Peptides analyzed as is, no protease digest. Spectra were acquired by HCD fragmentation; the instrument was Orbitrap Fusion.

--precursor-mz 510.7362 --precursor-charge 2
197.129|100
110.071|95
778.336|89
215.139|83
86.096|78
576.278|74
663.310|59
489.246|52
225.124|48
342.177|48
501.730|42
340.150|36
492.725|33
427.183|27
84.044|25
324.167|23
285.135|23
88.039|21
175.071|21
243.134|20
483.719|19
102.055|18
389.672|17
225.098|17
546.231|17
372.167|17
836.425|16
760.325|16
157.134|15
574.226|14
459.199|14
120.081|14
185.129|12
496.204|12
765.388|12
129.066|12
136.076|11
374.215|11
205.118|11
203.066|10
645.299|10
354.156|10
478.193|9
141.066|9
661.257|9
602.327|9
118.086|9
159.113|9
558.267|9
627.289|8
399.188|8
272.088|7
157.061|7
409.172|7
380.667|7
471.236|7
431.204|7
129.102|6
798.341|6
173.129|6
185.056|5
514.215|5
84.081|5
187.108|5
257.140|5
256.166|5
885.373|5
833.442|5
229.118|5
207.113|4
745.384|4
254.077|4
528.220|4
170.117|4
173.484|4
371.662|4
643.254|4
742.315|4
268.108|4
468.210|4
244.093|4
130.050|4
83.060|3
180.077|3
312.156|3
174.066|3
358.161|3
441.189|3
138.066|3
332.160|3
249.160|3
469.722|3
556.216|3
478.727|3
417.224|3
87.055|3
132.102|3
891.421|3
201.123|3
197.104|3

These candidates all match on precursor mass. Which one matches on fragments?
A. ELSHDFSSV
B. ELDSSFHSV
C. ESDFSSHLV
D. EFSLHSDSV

Chosen: B (ELDSSFHSV). The counts of b and y ions that match are 6 for A, 12 for B, 2 for C and 3 for D.

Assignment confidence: 0.99
Assignments: 118.086 y(1) +V; 205.118 y(2) +S; 342.177 y(3) +H; 489.246 y(4) +F; 576.278 y(5) +S; 663.310 y(6) +S; 332.160 y(6)²⁺; 778.336 y(7) +D; 389.672 y(7)²⁺; 891.421 y(8) +L; 243.134 b(2) +EL; 358.161 b(3) +D; 187.108 y(2)-H2O; 324.167 y(3)-H2O; 471.236 y(4)-H2O; 558.267 y(5)-H2O; 645.299 y(6)-H2O; 760.325 y(7)-H2O; 380.667 y(7)-H2O²⁺; 225.124 b(2)-H2O; 340.150 b(3)-H2O; 427.183 b(4)-H2O; 514.215 b(5)-H2O; 798.341 b(7)-H2O; 885.373 b(8)-H2O; 102.055 a(1); 215.139 a(2); 501.730 p-H2O²⁺; 157.061 int SS-H2O; 175.071 int SS; 185.056 int DS-H2O; 197.104 int HS-CO; 201.123 int LD-CO; 203.066 int DS; 225.098 int HS; 229.118 int LD; 257.140 int FH-CO; 285.135 int FH; 354.156 int SFH-H2O; 372.167 int SFH; 459.199 int SSFH; 84.044 imm(E-H2O); 86.096 imm(L/I); 88.039 imm(D); 110.071 imm(H); 120.081 imm(F)